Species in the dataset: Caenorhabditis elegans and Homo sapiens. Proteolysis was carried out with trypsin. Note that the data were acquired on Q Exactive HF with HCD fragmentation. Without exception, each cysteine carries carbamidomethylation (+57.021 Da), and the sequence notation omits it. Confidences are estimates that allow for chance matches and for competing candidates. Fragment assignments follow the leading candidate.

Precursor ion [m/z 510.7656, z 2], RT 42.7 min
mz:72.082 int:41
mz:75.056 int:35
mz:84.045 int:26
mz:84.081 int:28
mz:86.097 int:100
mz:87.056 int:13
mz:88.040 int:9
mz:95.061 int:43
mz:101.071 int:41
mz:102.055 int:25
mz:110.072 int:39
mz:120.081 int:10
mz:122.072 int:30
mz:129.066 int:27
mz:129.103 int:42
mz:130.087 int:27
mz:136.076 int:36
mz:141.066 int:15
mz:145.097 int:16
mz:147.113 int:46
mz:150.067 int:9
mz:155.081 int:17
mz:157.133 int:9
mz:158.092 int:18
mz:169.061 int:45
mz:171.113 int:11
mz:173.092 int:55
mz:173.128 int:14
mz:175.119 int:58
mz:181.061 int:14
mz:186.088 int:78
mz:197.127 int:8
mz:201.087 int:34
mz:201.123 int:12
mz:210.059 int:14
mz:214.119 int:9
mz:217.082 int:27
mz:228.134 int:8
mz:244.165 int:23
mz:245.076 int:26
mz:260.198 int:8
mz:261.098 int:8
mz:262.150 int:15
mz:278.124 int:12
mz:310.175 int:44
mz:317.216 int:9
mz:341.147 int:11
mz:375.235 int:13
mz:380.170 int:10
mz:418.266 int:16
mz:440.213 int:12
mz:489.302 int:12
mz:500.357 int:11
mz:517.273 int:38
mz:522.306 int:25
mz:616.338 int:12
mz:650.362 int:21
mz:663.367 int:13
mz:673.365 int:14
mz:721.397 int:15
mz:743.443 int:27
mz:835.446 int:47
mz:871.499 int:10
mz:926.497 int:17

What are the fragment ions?
175.119 (y1), 262.150 (y2), 375.235 (y3), 522.306 (y4), 650.362 (y5), 721.397 (y6), 835.446 (y7), 186.088 (b2), 169.061 (b2-NH3), 158.092 (a2), 84.045 (Q-NH3 immonium), 86.097 (L/I immonium), 87.056 (N immonium), 101.071 (Q immonium), 120.081 (F immonium)

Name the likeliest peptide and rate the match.
GQNAQFLSR (near certain)

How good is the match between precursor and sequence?
The m/z should be 510.7647 in theory, so the error is +1.8 ppm.

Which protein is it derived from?
MARVEL domain-containing protein (sph-1, O44511, Caenorhabditis elegans), residues 175 to 183.